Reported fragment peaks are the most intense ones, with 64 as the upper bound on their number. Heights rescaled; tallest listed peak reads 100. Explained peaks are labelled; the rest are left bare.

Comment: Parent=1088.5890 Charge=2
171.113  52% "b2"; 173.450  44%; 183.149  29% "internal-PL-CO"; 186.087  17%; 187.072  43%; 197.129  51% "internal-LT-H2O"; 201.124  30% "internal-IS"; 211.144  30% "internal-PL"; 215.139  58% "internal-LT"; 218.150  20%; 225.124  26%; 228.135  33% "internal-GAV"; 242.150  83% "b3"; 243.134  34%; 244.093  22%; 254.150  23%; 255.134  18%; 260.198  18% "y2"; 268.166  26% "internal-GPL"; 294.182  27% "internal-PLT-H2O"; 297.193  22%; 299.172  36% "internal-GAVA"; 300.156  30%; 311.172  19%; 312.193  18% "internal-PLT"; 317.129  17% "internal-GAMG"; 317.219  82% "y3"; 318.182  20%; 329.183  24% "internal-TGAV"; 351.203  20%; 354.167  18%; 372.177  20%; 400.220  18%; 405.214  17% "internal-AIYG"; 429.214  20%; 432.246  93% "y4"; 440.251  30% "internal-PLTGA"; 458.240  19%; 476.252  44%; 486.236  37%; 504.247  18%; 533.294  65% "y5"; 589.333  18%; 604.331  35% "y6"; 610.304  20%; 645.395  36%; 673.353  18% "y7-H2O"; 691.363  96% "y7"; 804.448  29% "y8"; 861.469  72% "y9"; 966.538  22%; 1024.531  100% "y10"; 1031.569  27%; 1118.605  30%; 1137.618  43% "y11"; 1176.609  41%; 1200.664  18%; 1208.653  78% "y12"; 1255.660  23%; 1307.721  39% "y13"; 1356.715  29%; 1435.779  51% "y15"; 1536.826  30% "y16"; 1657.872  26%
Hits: {"IGAMGPLTGAVAIYGISATN[Deamidated]GLK": "99%"}
Modifications: deamidation on N20
Precursor error: +1.2 ppm
Backbone bonds with an ion: 16 of 22
Species: Fusobacterium nucleatum

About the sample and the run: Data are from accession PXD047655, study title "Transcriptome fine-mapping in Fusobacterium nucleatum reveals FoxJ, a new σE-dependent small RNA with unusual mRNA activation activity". Species of origin: Fusobacterium nucleatum subsp. nucleatum ATCC 23726. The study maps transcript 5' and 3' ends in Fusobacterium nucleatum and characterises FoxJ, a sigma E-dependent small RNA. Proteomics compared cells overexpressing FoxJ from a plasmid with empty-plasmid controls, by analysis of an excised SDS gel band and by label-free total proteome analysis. Enzymatic digestion was performed using trypsin. MS/MS on Orbitrap Fusion, fragmentation by HCD.